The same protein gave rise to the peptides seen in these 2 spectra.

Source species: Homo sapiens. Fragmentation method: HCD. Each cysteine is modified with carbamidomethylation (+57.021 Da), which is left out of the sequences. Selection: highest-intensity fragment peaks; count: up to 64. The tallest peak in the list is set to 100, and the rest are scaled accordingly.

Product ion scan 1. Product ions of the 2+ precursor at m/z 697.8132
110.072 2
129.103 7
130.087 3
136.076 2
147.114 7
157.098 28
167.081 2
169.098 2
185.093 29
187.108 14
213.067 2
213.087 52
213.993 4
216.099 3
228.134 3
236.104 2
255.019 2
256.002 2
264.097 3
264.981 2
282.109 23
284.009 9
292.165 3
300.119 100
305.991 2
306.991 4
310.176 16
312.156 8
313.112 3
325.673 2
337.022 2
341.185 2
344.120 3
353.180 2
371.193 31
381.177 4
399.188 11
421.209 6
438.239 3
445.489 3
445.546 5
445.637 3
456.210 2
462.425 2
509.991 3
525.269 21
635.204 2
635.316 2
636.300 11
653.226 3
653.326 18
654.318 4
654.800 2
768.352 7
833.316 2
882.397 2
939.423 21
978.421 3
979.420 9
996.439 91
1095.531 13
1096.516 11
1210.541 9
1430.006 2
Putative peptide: SPDVGGNDQSQYK
Estimated probability: 99%
What each peak is: 147.114 y1, 310.176 y2, 438.239 y3, 525.269 y4, 653.326 y5, 768.352 y6, 882.397 y7, 939.423 y8, 996.439 y9, 1210.541 y11, 185.093 b2, 300.119 b3, 399.188 b4, 456.210 b5, 129.103 y1-H2O, 130.087 y1-NH3, 292.165 y2-H2O, 421.209 y3-NH3, 635.316 y5-H2O, 636.300 y5-NH3, 978.421 y9-H2O, 979.420 y9-NH3, 167.081 b2-H2O, 282.109 b3-H2O, 381.177 b4-H2O, 157.098 a2, 371.193 a4, 213.087 int PD, 216.099 int QS, 312.156 int PDV, 344.120 int GGND, 136.076 Imm-Y

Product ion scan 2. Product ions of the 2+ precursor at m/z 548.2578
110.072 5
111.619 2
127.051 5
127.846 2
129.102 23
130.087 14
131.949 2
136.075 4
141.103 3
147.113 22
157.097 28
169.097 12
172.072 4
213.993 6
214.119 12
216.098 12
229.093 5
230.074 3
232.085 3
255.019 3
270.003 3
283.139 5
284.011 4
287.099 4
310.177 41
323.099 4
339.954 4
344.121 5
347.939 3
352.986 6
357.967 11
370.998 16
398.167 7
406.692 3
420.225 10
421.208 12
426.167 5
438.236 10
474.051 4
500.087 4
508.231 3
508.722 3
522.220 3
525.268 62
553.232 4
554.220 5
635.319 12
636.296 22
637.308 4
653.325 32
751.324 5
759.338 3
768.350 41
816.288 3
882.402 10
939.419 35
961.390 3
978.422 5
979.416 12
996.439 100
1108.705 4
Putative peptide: VGGNDQSQYK
Estimated probability: 99%
What each peak is: 147.113 y1, 310.177 y2, 438.236 y3, 525.268 y4, 653.325 y5, 768.350 y6, 882.402 y7, 939.419 y8, 996.439 y9, 157.097 b2, 214.119 b3, 130.087 y1-NH3, 420.225 y3-H2O, 421.208 y3-NH3, 635.319 y5-H2O, 636.296 y5-NH3, 751.324 y6-NH3, 978.422 y9-H2O, 979.416 y9-NH3, 426.167 b5-NH3, 553.232 b6-H2O, 554.220 b6-NH3, 129.102 a2, 172.072 int GN, 216.098 int QS, 229.093 int GGN, 287.099 int GND, 344.121 int GGND, 136.075 Imm-Y

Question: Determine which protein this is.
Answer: Vasoactive intestinal polypeptide receptor 2 (VIPR2, P41587).

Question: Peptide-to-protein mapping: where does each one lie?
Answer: SPDVGGNDQSQYK (312-324), VGGNDQSQYK (315-324).

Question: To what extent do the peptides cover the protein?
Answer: 13 of the 438 residues, or 3%.